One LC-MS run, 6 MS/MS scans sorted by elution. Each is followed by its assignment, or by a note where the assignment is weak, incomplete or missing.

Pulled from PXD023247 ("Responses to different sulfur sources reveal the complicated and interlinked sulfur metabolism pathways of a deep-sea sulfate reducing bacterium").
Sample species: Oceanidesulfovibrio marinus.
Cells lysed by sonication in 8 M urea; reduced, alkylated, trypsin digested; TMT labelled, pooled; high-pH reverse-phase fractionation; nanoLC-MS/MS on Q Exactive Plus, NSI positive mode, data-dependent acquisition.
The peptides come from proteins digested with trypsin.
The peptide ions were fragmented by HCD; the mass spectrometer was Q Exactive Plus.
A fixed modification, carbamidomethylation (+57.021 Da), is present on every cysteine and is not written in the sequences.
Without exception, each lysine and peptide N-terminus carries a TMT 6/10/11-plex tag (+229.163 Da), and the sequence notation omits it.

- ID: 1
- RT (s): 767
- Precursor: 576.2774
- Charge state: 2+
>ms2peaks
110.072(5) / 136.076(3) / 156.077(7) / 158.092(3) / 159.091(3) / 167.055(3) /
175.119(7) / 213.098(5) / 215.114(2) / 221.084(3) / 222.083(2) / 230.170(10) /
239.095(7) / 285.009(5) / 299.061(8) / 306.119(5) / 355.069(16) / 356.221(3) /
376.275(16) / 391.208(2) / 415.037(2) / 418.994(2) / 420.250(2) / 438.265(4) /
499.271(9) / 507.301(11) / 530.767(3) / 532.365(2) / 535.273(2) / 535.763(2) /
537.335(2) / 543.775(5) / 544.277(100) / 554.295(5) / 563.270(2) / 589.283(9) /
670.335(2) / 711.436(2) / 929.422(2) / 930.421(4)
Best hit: M[+15.9949]ADNGWGR
Confidence in the match: tentative, 45%
Runners-up: none
Interpreted peaks: 158.092 (y1-NH3) | 159.091 (W immonium) | 175.119 (y1) | 215.114 (y2-NH3) | 230.170 (tag ion) | 420.250 (a2) | 499.271 (b3-CH4SO) | 535.273 (a3) | 544.277 (precursor-CH4SO(2+)) | 563.270 (b3) | 589.283 (y5) | 670.335 (b5-CH4SO)

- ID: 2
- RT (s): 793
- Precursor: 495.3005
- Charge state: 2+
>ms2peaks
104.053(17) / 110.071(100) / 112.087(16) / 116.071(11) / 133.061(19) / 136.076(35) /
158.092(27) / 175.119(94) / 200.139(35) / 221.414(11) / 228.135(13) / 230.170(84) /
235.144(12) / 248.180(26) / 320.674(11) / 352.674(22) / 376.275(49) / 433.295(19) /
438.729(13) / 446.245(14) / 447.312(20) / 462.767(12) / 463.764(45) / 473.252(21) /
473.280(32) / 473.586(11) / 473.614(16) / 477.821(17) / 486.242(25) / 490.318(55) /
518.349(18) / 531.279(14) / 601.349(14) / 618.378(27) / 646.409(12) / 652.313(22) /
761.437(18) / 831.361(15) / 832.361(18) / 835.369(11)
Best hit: VQAVTSR
Confidence in the match: speculative, 30%
Runners-up: none
Interpreted peaks: 112.087 (R-NH3 immonium) | 158.092 (y1-NH3) | 175.119 (y1) | 230.170 (tag ion)

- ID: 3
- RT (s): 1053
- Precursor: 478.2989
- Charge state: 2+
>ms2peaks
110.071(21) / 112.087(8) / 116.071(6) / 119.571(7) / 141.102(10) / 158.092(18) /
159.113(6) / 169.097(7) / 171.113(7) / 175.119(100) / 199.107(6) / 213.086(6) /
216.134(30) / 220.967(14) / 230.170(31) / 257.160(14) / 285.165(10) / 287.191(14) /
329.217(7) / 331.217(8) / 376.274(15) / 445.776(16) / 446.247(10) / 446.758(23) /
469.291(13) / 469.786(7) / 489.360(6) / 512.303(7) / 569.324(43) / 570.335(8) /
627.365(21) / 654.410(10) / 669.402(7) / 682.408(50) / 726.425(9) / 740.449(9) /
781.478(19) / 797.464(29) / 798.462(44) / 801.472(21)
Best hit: GPQGLVR
Confidence in the match: tentative, 60%
Runners-up: none
Interpreted peaks: 112.087 (R-NH3 immonium) | 158.092 (y1-NH3) | 171.113 (internal GL) | 175.119 (y1) | 230.170 (tag ion) | 257.160 (y2-NH3) | 287.191 (b1) | 469.291 (precursor-H2O(2+)) | 469.786 (precursor-NH3(2+)) | 512.303 (b3) | 569.324 (b4) | 654.410 (a5) | 669.402 (y6) | 682.408 (b5) | 781.478 (b6)

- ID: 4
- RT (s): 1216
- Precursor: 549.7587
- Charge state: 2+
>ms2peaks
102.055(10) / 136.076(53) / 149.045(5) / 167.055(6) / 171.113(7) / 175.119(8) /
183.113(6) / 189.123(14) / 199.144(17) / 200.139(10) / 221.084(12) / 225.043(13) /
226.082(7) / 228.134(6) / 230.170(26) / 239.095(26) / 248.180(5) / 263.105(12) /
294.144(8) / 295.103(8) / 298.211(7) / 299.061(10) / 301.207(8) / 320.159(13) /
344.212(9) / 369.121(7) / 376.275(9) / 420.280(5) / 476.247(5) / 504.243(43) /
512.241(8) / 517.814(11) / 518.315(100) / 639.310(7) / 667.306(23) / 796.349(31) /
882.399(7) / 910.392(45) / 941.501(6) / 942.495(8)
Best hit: NCYENLG
Confidence in the match: fair, 65%
Runners-up: none
Interpreted peaks: 102.055 (E immonium) | 136.076 (Y immonium) | 171.113 (y2-H2O) | 189.123 (y2) | 230.170 (tag ion) | 344.212 (b1) | 476.247 (a2) | 504.243 (b2) | 639.310 (a3) | 667.306 (b3) | 796.349 (b4) | 882.399 (a5) | 910.392 (b5)

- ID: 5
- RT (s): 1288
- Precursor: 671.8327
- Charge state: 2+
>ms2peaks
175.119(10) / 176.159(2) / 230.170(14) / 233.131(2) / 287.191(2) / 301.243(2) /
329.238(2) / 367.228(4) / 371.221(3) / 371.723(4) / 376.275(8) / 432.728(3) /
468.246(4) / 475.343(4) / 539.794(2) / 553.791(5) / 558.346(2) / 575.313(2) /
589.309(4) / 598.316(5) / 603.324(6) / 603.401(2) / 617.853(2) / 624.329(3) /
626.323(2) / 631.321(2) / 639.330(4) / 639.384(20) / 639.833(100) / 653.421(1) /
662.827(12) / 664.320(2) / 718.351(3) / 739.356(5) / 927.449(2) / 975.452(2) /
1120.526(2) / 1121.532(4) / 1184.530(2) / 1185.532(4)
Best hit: unidentified

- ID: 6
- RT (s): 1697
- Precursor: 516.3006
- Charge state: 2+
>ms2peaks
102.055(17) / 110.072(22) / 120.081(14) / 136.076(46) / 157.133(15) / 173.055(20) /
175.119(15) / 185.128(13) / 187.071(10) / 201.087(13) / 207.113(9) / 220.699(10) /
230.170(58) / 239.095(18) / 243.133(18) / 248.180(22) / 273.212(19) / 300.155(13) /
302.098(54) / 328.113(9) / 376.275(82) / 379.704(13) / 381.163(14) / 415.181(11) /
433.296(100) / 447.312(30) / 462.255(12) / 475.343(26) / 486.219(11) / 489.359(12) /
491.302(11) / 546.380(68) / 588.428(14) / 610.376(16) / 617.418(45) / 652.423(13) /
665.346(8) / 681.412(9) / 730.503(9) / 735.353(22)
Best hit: no confident match